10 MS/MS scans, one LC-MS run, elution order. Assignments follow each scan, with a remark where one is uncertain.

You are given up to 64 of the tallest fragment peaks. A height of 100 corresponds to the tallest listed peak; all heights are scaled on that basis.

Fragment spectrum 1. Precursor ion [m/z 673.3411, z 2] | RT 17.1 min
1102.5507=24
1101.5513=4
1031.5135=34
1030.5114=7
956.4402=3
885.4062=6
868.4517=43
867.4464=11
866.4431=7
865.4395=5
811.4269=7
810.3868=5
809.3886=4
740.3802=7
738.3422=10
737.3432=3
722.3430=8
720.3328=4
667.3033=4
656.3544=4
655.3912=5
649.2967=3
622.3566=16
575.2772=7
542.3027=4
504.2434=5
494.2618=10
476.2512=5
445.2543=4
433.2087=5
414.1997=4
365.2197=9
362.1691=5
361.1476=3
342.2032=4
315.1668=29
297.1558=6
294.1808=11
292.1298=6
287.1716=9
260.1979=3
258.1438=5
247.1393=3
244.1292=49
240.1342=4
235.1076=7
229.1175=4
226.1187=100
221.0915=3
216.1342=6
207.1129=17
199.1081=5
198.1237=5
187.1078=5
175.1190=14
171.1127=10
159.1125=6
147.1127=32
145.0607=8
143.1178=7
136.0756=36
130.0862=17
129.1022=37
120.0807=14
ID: GSVAYGADKEAFK at M+3 (0.99)
Annotated peaks:
147.1127 y1
294.1808 y2
365.2197 y3
494.2618 y4
622.3566 y5
865.4395 y8
145.0607 b2
244.1292 b3
315.1668 b4
129.1022 y1-H2O
130.0862 y1-NH3
476.2512 y4-H2O
226.1187 b3-H2O
297.1558 b4-H2O
216.1342 a3
287.1716 a4
143.1178 VA-CO internal
159.1125 SV-CO internal
171.1127 VA internal
187.1078 SV internal
207.1129 AY-CO internal
221.0915 YG internal
235.1076 AY internal
240.1342 KE-H2O internal
258.1438 KE internal
292.1298 AYG internal
120.0807 Imm-F
136.0756 Imm-Y
866.4431 y8 iso1
867.4464 y8 iso2
868.4517 y8 iso3

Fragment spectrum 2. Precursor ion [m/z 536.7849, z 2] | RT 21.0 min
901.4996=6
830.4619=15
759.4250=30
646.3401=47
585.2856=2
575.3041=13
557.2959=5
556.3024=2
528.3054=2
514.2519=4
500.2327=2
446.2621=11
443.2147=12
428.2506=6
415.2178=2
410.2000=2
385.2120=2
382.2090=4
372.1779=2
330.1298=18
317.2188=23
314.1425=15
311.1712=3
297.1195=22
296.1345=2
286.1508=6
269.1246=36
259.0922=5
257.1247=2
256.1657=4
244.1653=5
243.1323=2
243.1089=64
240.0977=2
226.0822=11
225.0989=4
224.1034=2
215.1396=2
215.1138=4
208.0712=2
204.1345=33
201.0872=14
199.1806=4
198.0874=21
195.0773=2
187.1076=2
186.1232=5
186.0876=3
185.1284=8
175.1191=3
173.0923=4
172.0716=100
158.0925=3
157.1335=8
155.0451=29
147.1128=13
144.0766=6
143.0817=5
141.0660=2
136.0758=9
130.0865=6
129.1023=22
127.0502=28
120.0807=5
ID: GNAAIAEELGK (0.75)
Annotated peaks:
147.1128 y1
204.1345 y2
317.2188 y3
446.2621 y4
575.3041 y5
646.3401 y6
759.4250 y7
830.4619 y8
901.4996 y9
172.0716 b2
243.1089 b3
314.1425 b4
129.1023 y1-H2O
130.0865 y1-NH3
186.1232 y2-H2O
187.1076 y2-NH3
428.2506 y4-H2O
557.2959 y5-H2O
155.0451 b2-NH3
225.0989 b3-H2O
226.0822 b3-NH3
296.1345 b4-H2O
297.1195 b4-NH3
410.2000 b5-NH3
144.0766 a2
215.1138 a3
286.1508 a4
143.0817 AA internal
157.1335 AI-CO internal
158.0925 NA-CO internal
173.0923 AE-CO internal
185.1284 AI internal
186.0876 NA internal
201.0872 AE internal
215.1396 EL-CO internal
243.1323 EL internal
256.1657 AAI internal
257.1247 NAA internal
259.0922 EE internal
330.1298 AEE internal
372.1779 EEL internal
443.2147 IAEE internal

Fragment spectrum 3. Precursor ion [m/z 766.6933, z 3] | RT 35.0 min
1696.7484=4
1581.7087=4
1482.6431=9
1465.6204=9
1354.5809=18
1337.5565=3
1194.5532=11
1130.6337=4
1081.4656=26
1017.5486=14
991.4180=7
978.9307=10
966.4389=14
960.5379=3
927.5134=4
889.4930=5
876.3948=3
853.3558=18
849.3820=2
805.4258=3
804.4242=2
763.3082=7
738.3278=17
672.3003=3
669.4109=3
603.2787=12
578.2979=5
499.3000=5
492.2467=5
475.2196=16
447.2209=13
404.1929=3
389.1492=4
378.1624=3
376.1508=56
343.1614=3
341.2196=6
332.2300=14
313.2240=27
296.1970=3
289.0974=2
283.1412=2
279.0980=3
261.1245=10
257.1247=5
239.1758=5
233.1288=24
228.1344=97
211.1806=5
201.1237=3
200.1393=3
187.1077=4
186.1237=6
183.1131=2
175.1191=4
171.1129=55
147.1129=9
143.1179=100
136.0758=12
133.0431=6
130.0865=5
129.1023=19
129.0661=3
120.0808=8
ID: AVGLPYDVQC(cam)IDIDC(cam)MDGKK at M+1 (0.99)
Annotated peaks:
147.1129 y1
332.2300 y3
578.2979 y5
738.3278 y6
853.3558 y7
966.4389 y8
1081.4656 y9
1194.5532 y10
1354.5809 y11
1482.6431 y12
1581.7087 y13
1696.7484 y14
978.9307 y16++
171.1129 b2
228.1344 b3
341.2196 b4
129.1023 y1-H2O
130.0865 y1-NH3
1337.5565 y11-NH3
1465.6204 y12-NH3
143.1179 a2
200.1393 a3
313.2240 a4
186.1237 GK internal
233.1288 PY-CO internal
261.1245 PY internal
279.0980 YD internal
289.0974 QC(cam) internal
343.1614 DVQ internal
376.1508 PYD internal
389.1492 C(cam)ID internal
475.2196 PYDV internal
603.2787 PYDVQ internal
763.3082 PYDVQC(cam) internal
133.0431 Imm-C(cam)
136.0758 Imm-Y

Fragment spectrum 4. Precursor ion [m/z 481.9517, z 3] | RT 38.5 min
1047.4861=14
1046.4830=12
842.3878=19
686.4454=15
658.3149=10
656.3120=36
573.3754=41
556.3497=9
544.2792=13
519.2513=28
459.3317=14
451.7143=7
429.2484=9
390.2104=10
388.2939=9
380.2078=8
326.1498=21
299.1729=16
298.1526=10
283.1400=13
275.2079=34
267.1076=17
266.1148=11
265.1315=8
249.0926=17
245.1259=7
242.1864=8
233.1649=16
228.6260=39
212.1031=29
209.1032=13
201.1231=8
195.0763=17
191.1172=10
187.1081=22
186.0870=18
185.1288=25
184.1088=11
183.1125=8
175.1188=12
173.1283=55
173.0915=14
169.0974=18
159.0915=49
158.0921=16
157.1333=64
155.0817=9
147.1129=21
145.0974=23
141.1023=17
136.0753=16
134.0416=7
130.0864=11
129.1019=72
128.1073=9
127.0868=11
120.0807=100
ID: NPAFLDVINAIKK at M+1 (0.99)
Annotated peaks:
147.1129 y1
275.2079 y2
388.2939 y3
459.3317 y4
573.3754 y5
686.4454 y6
212.1031 b2
283.1400 b3
658.3149 b6
129.1019 y1-H2O
130.0864 y1-NH3
556.3497 y5-NH3
195.0763 b2-NH3
265.1315 b3-H2O
266.1148 b3-NH3
184.1088 a2
299.1729 INA internal
429.2484 PAFL internal
544.2792 PAFLD internal
120.0807 Imm-F

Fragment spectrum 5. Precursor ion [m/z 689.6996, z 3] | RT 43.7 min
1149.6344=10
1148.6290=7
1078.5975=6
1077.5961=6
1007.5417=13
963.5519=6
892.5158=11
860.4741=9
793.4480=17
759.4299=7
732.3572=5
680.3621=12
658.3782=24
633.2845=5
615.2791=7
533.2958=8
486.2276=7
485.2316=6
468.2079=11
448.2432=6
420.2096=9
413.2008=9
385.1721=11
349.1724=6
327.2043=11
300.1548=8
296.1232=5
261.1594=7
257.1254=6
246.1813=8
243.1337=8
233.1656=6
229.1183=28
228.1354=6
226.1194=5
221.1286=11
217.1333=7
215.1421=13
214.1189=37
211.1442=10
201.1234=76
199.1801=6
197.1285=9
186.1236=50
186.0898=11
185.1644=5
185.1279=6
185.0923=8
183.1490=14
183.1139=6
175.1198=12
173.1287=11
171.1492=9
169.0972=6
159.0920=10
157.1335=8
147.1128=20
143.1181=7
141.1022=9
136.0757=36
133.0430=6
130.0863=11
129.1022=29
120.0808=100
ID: NVIPSEATFVFTTPLSDVK at M+2 (0.99)
Annotated peaks:
147.1128 y1
246.1813 y2
448.2432 y4
658.3782 y6
759.4299 y7
860.4741 y8
1007.5417 y9
214.1189 b2
327.2043 b3
129.1022 y1-H2O
130.0863 y1-NH3
186.1236 a2
300.1548 TTP internal
385.1721 PSEA internal
413.2008 PLSD internal
633.2845 PSEATF internal
120.0808 Imm-F

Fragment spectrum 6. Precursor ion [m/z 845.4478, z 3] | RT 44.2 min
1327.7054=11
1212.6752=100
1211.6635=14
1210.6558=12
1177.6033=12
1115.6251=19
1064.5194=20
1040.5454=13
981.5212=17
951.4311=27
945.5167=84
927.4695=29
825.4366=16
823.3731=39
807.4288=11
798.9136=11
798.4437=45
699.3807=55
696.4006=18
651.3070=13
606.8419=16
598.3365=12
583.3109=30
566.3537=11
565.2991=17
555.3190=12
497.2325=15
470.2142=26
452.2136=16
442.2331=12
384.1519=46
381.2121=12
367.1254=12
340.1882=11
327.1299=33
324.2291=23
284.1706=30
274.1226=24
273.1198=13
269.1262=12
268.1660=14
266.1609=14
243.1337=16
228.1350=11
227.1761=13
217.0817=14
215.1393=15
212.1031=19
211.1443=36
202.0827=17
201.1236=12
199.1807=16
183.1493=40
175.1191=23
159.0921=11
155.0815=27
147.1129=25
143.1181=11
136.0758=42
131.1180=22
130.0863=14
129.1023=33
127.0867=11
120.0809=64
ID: LC(cam)PIETPEGPNIGLISSLC(cam)VYAK at M+3 (0.60); or LC(cam)PIETPEGPN(deam)IGLISSLC(cam)VYAK at M+2 (0.05)
Annotated peaks under the best match:
147.1129 y1
381.2121 y3
927.4695 y8
1040.5454 y9
1210.6558 y11
274.1226 b2
129.1023 y1-H2O
130.0863 y1-NH3
201.1236 y2-NH3
136.0758 Imm-Y
1211.6635 y11 iso1
1212.6752 y11 iso2

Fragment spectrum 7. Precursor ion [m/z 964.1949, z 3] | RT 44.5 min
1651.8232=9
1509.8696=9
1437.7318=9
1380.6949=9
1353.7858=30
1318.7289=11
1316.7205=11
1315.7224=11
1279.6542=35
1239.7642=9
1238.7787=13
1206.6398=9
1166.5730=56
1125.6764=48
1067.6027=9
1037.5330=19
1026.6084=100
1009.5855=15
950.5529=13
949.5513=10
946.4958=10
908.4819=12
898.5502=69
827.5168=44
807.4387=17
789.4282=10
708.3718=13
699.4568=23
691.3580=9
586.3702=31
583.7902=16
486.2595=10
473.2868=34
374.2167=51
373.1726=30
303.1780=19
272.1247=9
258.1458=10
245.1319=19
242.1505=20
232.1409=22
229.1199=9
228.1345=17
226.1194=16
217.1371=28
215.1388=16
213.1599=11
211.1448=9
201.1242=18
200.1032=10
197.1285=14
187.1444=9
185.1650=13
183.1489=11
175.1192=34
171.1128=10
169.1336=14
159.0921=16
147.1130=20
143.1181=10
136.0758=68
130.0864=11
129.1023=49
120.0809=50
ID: LQVEHTVTEEITGVDLVQAQLLVAAGR at M+1 (0.99)
Annotated peaks:
175.1192 y1
232.1409 y2
303.1780 y3
374.2167 y4
473.2868 y5
586.3702 y6
699.4568 y7
827.5168 y8
898.5502 y9
1026.6084 y10
1125.6764 y11
1238.7787 y12
1353.7858 y13
1509.8696 y15
242.1505 b2
708.3718 b6
807.4387 b7
908.4819 b8
1037.5330 b9
1166.5730 b10
583.7902 b10++
1279.6542 b11
1380.6949 b12
1437.7318 b13
1651.8232 b15
1009.5855 y10-NH3
1315.7224 y25-H2O++
789.4282 b7-H2O
143.1181 VA-CO internal
171.1128 VA internal
185.1650 LV-CO internal
187.1444 IT-CO internal
197.1285 IT-H2O internal
200.1032 QA internal
201.1242 TV internal
213.1599 LV internal
215.1388 IT internal
228.1345 QV internal
229.1199 VE internal
258.1458 TGV internal
272.1247 GVD internal
373.1726 TGVD internal

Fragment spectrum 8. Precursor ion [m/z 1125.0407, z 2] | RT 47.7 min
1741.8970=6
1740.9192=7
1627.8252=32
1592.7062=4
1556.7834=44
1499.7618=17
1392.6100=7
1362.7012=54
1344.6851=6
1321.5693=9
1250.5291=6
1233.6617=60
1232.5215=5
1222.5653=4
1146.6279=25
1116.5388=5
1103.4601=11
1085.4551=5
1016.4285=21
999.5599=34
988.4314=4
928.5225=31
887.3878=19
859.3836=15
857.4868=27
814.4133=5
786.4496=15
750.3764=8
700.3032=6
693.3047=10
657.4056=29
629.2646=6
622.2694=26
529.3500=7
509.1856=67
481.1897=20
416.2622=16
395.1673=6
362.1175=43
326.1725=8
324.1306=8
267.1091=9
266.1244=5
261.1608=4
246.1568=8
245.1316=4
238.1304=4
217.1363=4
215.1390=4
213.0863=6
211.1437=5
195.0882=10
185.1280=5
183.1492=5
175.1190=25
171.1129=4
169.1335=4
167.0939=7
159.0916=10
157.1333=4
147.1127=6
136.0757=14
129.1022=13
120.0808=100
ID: C(pyrocam)FAFLAGHESFAAAEGAIGIAR (0.70)
Annotated peaks:
175.1190 y1
246.1568 y2
416.2622 y4
529.3500 y5
657.4056 y7
786.4496 y8
857.4868 y9
928.5225 y10
999.5599 y11
1146.6279 y12
1233.6617 y13
1362.7012 y14
1499.7618 y15
1556.7834 y16
1627.8252 y17
814.4133 y17++
1740.9192 y18
362.1175 b3
509.1856 b4
622.2694 b5
693.3047 b6
887.3878 b8
1016.4285 b9
1103.4601 b10
1250.5291 b11
1321.5693 b12
1392.6100 b13
1344.6851 y14-H2O
1085.4551 b10-H2O
1232.5215 b11-H2O
481.1897 a4
988.4314 a9
1116.5388 parent-NH3++
157.1333 LA-CO internal
167.0939 GH-CO internal
171.1129 IG internal
185.1280 LA internal
195.0882 GH internal
261.1608 FL internal
266.1244 AGH internal
267.1091 HE internal
324.1306 GHE internal
395.1673 AGHE internal
120.0808 Imm-F

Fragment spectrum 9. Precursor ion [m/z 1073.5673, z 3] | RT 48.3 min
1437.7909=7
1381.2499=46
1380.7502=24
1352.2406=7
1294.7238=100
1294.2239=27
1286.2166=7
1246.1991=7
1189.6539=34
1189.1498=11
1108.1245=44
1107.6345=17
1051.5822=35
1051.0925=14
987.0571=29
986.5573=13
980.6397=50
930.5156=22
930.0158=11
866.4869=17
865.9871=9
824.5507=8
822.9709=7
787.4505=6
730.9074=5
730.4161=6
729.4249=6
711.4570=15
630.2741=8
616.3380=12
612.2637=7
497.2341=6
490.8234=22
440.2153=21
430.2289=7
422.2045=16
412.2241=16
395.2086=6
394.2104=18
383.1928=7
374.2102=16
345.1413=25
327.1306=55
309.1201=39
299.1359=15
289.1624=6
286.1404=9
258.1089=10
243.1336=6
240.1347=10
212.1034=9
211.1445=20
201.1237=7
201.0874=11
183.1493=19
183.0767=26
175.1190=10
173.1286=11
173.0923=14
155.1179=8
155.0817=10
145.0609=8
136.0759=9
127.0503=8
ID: EAGSIGDPLYLEIQSALYN(deam)SDIRPVIIGGR at M+1 (0.80)
Annotated peaks:
175.1190 y1
289.1624 y3
711.4570 y7
980.6397 y9
490.8234 y9++
730.9074 y13++
787.4505 y14++
822.9709 y15++
866.4869 y16++
930.5156 y17++
987.0571 y18++
1051.5822 y19++
1108.1245 y20++
1189.6539 y21++
1246.1991 y22++
1294.7238 y23++
1352.2406 y24++
1380.7502 y25++
201.0874 b2
258.1089 b3
345.1413 b4
630.2741 b7
1286.2166 y23-NH3++
183.0767 b2-H2O
327.1306 b4-H2O
440.2153 b5-H2O
497.2341 b6-H2O
612.2637 b7-H2O
173.0923 a2
127.0503 GS-H2O internal
145.0609 GS internal
173.1286 SI-CO internal
201.1237 SI internal
211.1445 PL internal
374.2102 PLY internal
616.3380 PLYLE internal
729.4249 PLYLEI internal
136.0759 Imm-Y
1381.2499 y25++ iso1

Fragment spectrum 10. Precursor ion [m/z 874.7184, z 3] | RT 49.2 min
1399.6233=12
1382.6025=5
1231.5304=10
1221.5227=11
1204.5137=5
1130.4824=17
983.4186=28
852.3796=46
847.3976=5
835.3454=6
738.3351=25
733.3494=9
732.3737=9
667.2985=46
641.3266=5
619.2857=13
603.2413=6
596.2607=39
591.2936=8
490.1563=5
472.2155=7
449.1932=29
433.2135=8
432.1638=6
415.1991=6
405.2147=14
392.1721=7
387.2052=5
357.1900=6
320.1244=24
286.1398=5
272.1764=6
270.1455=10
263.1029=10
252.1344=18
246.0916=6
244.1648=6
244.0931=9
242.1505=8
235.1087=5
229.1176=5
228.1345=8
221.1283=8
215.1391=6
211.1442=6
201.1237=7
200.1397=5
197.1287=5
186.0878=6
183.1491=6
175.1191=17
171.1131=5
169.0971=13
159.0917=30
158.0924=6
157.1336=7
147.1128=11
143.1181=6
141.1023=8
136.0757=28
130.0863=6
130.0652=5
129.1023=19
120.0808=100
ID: FDGLWIDMNEPATFMNAAFGGC(cam)R at M+2 (0.98)
Annotated peaks:
175.1191 y1
392.1721 y3
449.1932 y4
596.2607 y5
667.2985 y6
738.3351 y7
852.3796 y8
983.4186 y9
1130.4824 y10
1231.5304 y11
1399.6233 y13
263.1029 b2
320.1244 b3
619.2857 b5
732.3737 b6
847.3976 b7
1221.5227 b10
158.0924 y1-NH3
432.1638 y4-NH3
835.3454 y8-NH3
1382.6025 y13-NH3
415.1991 b4-H2O
235.1087 a2
591.2936 a5
141.1023 PA-CO internal
143.1181 GL-CO internal
169.0971 PA internal
171.1131 GL internal
186.0878 NA internal
201.1237 ID-CO internal
229.1176 ID internal
244.0931 NE internal
246.0916 MN internal
252.1344 PAT-H2O internal
270.1455 PAT internal
286.1398 DGL internal
357.1900 GLW internal
472.2155 DGLW internal
120.0808 Imm-F
159.0917 Imm-W

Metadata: Protein cleavage by trypsin. How were the spectra acquired? On Q Exactive HF, using HCD.